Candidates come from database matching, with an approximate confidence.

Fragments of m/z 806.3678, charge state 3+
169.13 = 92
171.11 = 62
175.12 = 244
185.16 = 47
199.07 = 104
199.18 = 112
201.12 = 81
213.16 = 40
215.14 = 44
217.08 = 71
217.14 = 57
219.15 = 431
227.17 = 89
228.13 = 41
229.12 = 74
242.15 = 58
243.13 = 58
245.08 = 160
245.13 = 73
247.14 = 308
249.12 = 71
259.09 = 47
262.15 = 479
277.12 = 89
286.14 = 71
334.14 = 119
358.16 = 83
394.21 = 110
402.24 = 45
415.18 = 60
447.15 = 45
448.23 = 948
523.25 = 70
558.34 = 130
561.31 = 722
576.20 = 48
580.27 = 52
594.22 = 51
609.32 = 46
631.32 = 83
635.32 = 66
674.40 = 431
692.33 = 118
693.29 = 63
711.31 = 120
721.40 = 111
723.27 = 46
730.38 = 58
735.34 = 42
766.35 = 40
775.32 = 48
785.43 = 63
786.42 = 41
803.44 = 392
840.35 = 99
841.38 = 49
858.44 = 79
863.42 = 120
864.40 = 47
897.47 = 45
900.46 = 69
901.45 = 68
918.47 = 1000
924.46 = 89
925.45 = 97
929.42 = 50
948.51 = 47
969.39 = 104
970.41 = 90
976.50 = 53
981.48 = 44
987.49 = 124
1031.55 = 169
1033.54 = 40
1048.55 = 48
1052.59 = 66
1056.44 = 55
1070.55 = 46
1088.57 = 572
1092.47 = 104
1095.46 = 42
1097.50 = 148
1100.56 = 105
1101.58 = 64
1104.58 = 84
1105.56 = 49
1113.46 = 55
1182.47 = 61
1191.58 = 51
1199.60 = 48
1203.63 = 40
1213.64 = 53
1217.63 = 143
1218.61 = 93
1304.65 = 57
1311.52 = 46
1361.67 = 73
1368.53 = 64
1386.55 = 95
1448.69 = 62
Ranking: {"FVFEGMEESGSEGLDELLWSR": "99%"}
Elemental formula: C107H157N25O37S; Precursor error: -3.2 ppm; Share of listed intensity explained: 70%; From protein: Peptidase M20 dimerisation domain-containing protein (A0A7M7HCK2); Residues the ladder does not order: F1-V2, S11-E12
Marked peaks: 171.11 internal-GL | 175.12 y1 | 199.07 internal-ES-H2O | 199.18 internal-LL-CO | 201.12 internal-LD-CO | 215.14 internal-EL-CO | 217.08 internal-ES | 219.15 a2 | 227.17 internal-LL | 229.12 internal-LD | 243.13 internal-EL | 245.08 internal-DE | 245.13 y2-NH3 | 247.14 b2 | 249.12 internal-FE-CO | 259.09 internal-EE | 262.15 y2 | 277.12 internal-FE | 286.14 internal-GLD | 334.14 internal-FEG | 358.16 internal-LDE | 394.21 b3 | 415.18 internal-EGLD | 447.15 internal-EGME | 448.23 y3 | 523.25 b4 | 561.31 y4 | 580.27 b5 | 674.40 y5 | 711.31 b6 | 785.43 y6-H2O | 803.44 y6 | 840.35 b7 | 900.46 y7-H2O | 918.47 y7 | 1031.55 y8 | 1056.44 b9 | 1088.57 y9 | 1113.46 b10 | 1182.47 b11-H2O | 1199.60 y10-H2O | 1304.65 y11 | 1311.52 b12-H2O | 1361.67 y12 | 1368.53 b13-H2O | 1386.55 b13 | 1448.69 y13
Probable co-eluting peptide: KFDVNTSAIQVLIEQVNNLDR, 3+, precursor 806.10. Ions: 631.32 y5 | 730.38 y6 | 858.44 y7 | 987.49 y8 | 1203.63 b11

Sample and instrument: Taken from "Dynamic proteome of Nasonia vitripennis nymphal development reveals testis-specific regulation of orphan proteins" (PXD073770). The biological source of the sample is Nasonia vitripennis. The proteins had been digested by trypsin. Instrument for these spectra: Q Exactive HF.